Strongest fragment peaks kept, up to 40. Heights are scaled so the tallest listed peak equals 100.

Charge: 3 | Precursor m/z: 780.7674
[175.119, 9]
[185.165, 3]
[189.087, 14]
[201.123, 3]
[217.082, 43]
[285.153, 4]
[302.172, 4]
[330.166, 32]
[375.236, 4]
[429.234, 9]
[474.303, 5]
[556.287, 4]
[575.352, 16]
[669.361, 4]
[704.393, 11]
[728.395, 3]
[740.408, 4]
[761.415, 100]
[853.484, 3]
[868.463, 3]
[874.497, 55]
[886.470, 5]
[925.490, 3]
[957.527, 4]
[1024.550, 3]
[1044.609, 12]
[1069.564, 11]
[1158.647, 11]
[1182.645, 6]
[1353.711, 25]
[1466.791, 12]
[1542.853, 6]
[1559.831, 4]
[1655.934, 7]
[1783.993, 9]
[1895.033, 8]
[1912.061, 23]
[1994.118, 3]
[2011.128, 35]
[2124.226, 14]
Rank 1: SEIVQQIRDINGLLGETVTVR (confidence 0.99)
Precursor mass error: -0.2 ppm | Intensity explained: 92% | Bonds covered: 17 of 20 | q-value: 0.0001 | Measured neutral mass: 2339.280 Da | Residues whose order the peaks leave open: S1-E2, R8-D9, T19-V20
Peak identities:
y1	175.119
a2	189.087
TV internal	201.123
b2	217.082
ING internal	285.153
a3	302.172
b3	330.166
y3	375.236
b4	429.234
y4	474.303
y5	575.352
y6	704.393
y7	761.415
y8	874.497
b17-NH3 2+	925.490
y10	1044.609
b9	1069.564
y11	1158.647
b10	1182.645
b12	1353.711
b13	1466.791
y14	1542.853
y15	1655.934
y16	1783.993
y17-NH3	1895.033
y17	1912.061
y18-NH3	1994.118
y18	2011.128
y19	2124.226

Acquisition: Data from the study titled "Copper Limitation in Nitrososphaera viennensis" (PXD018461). Species sampled: Nitrososphaera viennensis EN76. The sample: strain: EN76; material: cells; treatment: copper limitation (TETA chelator); time: 13 days; extract: TRIzol protein extract. Digestion: trypsin. Mass spectrometer: Q Exactive Plus. Note that fragments of known charge are reported as if singly charged.